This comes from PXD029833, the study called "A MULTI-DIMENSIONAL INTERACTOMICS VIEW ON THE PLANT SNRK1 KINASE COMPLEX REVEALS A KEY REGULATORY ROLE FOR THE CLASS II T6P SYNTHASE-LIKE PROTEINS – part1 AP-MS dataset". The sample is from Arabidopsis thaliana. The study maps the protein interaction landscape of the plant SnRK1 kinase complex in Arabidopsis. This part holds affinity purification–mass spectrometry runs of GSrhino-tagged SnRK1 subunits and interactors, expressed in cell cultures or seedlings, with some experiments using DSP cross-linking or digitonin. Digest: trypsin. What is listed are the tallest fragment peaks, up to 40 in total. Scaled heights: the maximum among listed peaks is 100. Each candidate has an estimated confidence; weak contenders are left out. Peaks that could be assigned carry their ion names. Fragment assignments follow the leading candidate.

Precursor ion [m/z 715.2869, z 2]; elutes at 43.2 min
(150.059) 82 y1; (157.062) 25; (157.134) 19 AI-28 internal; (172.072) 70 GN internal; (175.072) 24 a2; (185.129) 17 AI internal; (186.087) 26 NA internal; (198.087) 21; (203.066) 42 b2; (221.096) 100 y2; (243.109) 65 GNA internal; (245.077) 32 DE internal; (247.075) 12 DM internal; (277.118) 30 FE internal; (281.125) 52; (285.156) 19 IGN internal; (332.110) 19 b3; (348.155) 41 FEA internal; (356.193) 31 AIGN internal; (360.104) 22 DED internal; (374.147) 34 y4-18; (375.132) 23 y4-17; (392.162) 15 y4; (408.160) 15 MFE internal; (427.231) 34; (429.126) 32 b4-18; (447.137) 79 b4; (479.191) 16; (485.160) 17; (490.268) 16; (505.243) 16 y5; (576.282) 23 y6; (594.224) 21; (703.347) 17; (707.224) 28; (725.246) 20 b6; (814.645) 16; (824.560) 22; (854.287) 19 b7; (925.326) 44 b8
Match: SDEDMFEAIGNAM
Conf.: very high
Next best: n/a
PTMs: none; Chemical formula: C58H88N14O24S2; Monoisotopic mass: 1428.5537 Da; Mass error: +3.9 ppm; Protein's organism: Arabidopsis thaliana; Peptide ends: one end was not made by the enzyme